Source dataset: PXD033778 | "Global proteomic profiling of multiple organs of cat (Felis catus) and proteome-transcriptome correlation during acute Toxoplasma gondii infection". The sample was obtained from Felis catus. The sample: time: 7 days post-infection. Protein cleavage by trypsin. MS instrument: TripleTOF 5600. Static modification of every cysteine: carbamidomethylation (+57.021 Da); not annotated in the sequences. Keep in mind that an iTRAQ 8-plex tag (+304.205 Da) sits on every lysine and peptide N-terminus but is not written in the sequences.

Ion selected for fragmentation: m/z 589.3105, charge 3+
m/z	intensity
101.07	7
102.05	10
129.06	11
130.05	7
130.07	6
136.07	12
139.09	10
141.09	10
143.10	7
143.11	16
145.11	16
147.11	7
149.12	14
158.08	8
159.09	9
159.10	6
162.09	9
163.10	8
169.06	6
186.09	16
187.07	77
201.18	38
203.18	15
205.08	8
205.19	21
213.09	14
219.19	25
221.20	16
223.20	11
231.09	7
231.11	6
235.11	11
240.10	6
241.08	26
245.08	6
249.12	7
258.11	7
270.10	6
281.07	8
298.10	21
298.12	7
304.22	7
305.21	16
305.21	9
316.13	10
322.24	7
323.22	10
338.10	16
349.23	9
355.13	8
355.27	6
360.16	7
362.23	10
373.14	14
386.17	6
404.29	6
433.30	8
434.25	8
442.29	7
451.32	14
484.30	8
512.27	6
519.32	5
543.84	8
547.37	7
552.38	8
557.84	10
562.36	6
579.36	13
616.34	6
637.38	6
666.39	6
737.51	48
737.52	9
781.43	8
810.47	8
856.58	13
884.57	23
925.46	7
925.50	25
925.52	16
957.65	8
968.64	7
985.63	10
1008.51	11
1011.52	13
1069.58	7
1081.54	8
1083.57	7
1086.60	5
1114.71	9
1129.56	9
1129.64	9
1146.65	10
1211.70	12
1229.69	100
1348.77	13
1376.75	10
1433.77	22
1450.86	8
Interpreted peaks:
737.51 → b1 +K
884.57 → b2 +F
985.63 → b3 +T
557.84 → b4(2+) +E
1229.69 → b5 +D
1376.75 → b6 +F
1433.77 → b7 +G
781.43 → b8(2+) +Q
187.07 → y2-18
373.14 → y4-17
484.30 → b3-18(2+)
1211.70 → b5-18
856.58 → a2
957.65 → a3
305.21 → cleaved tag
Proposed sequence: KFTEDFGQEG
Confidence: 98%
Monoisotopic mass: 1764.9144 Da | Mass error: -2.7 ppm | Matched intensity: 30% | Bond coverage: 8 of 9 | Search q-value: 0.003 | From protein: vesicle-fusing ATPase (VPS4B, A0ABI7X8V3) | Protein positions: 498-507 | Taxon: Felis catus | Observed mass: 1764.910 Da | Order not shown by the fragments: E9-G10